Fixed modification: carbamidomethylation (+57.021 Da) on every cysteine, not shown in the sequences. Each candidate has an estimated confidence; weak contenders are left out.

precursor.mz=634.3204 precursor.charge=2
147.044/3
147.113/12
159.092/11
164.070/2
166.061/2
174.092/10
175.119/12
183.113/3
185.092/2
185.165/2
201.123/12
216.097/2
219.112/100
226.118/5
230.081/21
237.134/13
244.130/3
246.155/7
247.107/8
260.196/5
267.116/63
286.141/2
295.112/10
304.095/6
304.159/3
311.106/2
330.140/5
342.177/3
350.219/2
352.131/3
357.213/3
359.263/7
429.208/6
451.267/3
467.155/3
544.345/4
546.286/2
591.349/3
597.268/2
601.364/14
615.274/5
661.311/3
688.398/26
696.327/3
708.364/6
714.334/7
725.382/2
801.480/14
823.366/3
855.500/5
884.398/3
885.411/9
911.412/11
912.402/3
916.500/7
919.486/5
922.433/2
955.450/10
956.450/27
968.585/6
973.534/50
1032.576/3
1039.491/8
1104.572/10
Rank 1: YMGDLSGGQVLK (confidence 99%)
PTMs: none; Chemical formula: C55H90N14O18S; Theoretical neutral mass: 1266.6278 Da; Error: -1.2 ppm; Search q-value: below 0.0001; Taxon: Homo sapiens; Measured neutral mass: 1266.626 Da
Marked peaks: y1 = 147.113; y2 = 260.196; a2 = 267.116; int(GDL) = 286.141; b2 = 295.112; int(MGD) = 304.095; int(SGGQ) = 330.140; int(GGQV) = 342.177; b3 = 352.131; y3 = 359.263; b4 = 467.155; y5 = 544.345; y6 = 601.364; y7 = 688.398; y8 = 801.480; y9 = 916.500; y10 = 973.534; y11 = 1104.572

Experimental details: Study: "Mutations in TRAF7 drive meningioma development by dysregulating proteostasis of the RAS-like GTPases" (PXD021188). The sample was taken from Homo sapiens. Recorded for this sample: material: primary meningeal cells; extract: tryptic digest, total proteome. Protease used: trypsin. MS used: Q Exactive HF.